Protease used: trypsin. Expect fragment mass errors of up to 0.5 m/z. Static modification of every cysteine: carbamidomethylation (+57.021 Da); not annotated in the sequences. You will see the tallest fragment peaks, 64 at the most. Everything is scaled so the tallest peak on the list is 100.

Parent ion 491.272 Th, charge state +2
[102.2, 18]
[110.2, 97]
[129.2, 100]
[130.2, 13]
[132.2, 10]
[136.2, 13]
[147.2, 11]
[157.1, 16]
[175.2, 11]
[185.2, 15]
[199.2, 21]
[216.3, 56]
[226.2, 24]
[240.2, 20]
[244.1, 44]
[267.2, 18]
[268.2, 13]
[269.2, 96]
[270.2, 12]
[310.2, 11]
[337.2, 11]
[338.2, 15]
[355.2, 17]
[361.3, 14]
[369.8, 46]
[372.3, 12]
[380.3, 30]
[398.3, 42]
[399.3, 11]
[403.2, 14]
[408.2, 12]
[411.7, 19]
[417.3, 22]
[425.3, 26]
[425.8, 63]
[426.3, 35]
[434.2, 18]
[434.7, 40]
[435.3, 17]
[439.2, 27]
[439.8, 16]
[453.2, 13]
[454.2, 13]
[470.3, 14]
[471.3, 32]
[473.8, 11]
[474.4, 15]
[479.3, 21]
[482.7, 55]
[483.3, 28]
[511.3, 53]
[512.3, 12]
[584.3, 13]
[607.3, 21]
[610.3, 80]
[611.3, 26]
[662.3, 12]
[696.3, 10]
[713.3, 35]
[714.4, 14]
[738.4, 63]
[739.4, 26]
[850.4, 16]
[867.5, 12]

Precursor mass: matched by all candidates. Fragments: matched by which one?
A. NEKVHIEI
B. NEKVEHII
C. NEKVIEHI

C; NEKVIEHI. Count the b and y ions that match: 13 for A, 12 for B and 16 for C.

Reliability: confident, 99%
Explained peaks: 110.2 imm. H | 132.2 y1 | 226.2 b2-18 | 244.1 b2 | 269.2 y2 | 355.2 b3-17 | 369.8 y6^2 | 372.3 b3 | 398.3 y3 | 399.3 y3 isotope | 434.7 y7^2 | 453.2 b4-18 | 454.2 b4-17 | 471.3 b4 | 482.7 precursor-18^2 | 511.3 y4 | 512.3 y4 isotope | 584.3 b5 | 610.3 y5 | 611.3 y5 isotope | 696.3 b6-17 | 713.3 b6 | 714.4 b6 isotope | 738.4 y6 | 739.4 y6 isotope | 850.4 b7 | 867.5 y7